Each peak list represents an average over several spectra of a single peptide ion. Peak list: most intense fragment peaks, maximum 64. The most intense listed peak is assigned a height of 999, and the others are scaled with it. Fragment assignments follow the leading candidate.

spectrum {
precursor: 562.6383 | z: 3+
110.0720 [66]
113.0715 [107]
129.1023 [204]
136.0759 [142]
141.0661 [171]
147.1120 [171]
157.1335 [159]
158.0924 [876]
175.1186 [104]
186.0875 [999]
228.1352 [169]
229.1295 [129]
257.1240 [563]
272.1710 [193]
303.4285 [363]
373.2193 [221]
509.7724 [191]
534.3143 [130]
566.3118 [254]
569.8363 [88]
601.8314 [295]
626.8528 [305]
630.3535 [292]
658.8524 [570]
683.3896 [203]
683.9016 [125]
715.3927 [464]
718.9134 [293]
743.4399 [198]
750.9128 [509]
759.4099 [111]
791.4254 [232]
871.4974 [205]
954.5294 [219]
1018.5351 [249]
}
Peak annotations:
175.1186  y1 +R
272.1710  y2 +P
373.2193  y3 +T
630.3535  y5 +EK
743.4399  y6 +I
871.4974  y7 +Q
1018.5351  y8 +M[Oxidation]
509.7724  y8 2+
566.3118  y9 2+ +I
601.8314  y10 2+ +A
658.8524  y11 2+ +N
715.3927  y12 2+ +L
750.9128  y13 2+ +A
186.0875  b2 +NA
257.1240  b3 +A
954.5294  y8-CH4SO
534.3143  y9-CH4SO 2+
569.8363  y10-CH4SO 2+
626.8528  y11-CH4SO 2+
683.3896  y12-CH4SO 2+
718.9134  y13-CH4SO 2+
158.0924  a2
229.1295  a3
228.1352  LN internal
683.9016  y12-CH4SO 2+ M+1
Candidate peptides:
#1 NAALNAIM[Oxidation]QIEKTPR: almost certain
PTMs: oxidation on M8

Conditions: Organism of origin: Escherichia coli. For these spectra the fragmentation method was HCD.